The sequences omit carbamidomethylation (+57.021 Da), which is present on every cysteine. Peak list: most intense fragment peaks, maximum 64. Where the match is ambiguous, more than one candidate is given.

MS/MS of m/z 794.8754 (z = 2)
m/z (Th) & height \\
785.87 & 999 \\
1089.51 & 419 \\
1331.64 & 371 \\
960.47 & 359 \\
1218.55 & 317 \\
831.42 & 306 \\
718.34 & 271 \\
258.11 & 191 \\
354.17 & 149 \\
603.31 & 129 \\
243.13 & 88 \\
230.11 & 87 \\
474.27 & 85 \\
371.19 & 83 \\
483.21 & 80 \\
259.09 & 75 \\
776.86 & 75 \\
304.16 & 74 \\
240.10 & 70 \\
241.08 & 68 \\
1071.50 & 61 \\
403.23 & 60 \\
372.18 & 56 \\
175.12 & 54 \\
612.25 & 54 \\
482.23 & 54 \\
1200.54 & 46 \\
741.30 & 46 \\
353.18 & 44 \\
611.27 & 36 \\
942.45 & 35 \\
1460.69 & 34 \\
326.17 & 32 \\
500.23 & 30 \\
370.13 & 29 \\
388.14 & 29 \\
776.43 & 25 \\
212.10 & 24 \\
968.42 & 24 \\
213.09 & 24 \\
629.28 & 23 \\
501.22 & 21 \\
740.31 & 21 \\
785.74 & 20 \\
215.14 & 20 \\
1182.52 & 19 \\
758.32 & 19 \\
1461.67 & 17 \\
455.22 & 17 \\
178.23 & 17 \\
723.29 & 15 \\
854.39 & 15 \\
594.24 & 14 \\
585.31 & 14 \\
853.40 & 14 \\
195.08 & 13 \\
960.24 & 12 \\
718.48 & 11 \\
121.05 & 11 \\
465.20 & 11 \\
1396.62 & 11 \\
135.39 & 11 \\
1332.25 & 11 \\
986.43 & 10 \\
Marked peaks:
175.12 y1
215.14 int(EL-CO)
230.11 a2
240.10 b2-H2O
241.08 b2-NH3
243.13 int(EL)
258.11 b2
259.09 int(EE)
304.16 y2
353.18 b3-H2O
354.17 b3-NH3
370.13 int(EEE-H2O)
371.19 b3
372.18 int(ELE)
388.14 int(EEE)
403.23 y3
474.27 y4
482.23 b4-H2O
483.21 b4-NH3
500.23 b4
501.22 int(ELEE)
585.31 y5-H2O
603.31 y5
611.27 b5-H2O
612.25 b5-NH3
629.28 b5
718.34 y6
740.31 b6-H2O
741.30 b6-NH3
758.32 b6
785.87 precursor-H2O^2+
831.42 y7
853.40 b7-H2O
854.39 b7-NH3
942.45 y8-H2O
960.47 y8
968.42 b8-H2O
986.43 b8
1071.50 y9-H2O
1089.51 y9
1200.54 y10-H2O
1218.55 y10
1331.64 y11
1396.62 b12-H2O
1460.69 y12
Leading candidate: QELEEELDEAVER 0.99
Formula: C65H105N17O29
Precursor error: +6.2 ppm
Bonds covered: 12 of 12
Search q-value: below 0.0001
Taxon: Mus musculus

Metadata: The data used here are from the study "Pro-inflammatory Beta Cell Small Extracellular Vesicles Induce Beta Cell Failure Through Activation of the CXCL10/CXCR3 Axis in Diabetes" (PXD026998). This sample is of Mus musculus origin. Protein cleavage by trypsin. For these measurements the instrument was Orbitrap Fusion Lumos and fragmentation was done by HCD.